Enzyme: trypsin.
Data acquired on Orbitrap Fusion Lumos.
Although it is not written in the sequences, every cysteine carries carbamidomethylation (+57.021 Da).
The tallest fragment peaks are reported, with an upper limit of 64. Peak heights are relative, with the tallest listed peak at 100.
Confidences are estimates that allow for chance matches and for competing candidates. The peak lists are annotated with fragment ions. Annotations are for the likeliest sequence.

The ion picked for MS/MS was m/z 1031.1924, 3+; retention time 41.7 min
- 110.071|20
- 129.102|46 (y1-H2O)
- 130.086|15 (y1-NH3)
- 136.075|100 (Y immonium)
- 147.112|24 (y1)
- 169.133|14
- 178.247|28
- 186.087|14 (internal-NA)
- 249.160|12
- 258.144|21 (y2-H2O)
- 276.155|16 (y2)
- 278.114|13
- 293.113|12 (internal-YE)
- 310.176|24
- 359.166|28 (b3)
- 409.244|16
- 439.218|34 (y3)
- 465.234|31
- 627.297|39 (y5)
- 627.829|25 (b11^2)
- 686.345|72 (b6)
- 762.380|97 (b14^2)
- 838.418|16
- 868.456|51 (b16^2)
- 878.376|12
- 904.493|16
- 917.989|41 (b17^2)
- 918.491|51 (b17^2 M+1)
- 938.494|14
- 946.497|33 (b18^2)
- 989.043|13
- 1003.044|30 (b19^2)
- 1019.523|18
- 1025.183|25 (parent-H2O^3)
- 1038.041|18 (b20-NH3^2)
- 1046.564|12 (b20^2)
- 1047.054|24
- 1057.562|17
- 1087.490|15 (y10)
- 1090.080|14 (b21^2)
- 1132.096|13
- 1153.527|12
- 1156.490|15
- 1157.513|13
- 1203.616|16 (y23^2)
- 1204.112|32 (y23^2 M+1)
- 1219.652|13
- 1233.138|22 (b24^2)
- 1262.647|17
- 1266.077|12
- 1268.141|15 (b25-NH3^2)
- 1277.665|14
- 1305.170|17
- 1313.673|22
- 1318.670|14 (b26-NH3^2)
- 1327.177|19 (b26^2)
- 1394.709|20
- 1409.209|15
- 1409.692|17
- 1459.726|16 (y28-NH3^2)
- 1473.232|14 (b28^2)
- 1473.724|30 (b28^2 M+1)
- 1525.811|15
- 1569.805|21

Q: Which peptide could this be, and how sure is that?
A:
1. RSDVIDNANIRPGDVIVGLSSTGQSTYEK	0.99

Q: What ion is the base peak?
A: m/z 136.075 represents Y immonium, namely the immonium ion of tyrosine.

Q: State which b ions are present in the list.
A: b3, b6, b11, b14, b16, b17, b18, b19, b20, b21, b24, b26 and b28.

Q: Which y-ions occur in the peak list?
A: y1, y2, y3, y5, y10 and y23.